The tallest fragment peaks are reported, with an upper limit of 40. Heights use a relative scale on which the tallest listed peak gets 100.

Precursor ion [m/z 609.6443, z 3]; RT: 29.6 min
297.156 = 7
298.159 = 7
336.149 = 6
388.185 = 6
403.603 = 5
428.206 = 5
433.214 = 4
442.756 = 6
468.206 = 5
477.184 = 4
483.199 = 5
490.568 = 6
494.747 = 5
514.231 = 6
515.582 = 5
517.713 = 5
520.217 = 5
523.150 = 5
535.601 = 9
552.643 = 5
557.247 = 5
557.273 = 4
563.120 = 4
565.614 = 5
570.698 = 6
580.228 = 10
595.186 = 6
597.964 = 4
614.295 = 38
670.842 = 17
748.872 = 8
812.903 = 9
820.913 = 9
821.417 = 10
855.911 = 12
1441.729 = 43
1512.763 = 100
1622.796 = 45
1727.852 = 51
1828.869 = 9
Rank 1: VSQATLNQFSAEYRGR (probable)
Modifications: none
Molecular formula: C78H123N25O26
Monoisotopic mass: 1825.9071 Da
Error: +2.2 ppm
Share of listed intensity explained: 68%
Bonds covered: 7 of 15
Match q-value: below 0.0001
Protein's organism: Caulobacter vibrioides
Fragment annotation:
| m/z | ion |
|---|---|
| 297.156 | b3-H2O |
| 388.185 | internal-SQAT |
| 557.273 | y9²⁺ |
| 614.295 | y10²⁺ |
| 670.842 | y11²⁺ |
| 820.913 | y14²⁺ |
| 821.417 | y14²⁺ isotope |
| 855.911 | y15-NH3²⁺ |
| 1441.729 | y12 |
| 1512.763 | y13 |
| 1622.796 | y14-H2O |
| 1727.852 | y15 |

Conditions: Material from Caulobacter vibrioides NA1000 was analysed. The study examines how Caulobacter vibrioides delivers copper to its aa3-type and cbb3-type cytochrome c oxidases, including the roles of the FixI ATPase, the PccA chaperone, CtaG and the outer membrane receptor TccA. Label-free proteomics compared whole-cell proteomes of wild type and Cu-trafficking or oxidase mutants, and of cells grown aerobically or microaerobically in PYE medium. Sample conditions: strain: NA1000; material: whole cells. Proteins were proteolysed with trypsin. Instrument = timsTOF Pro.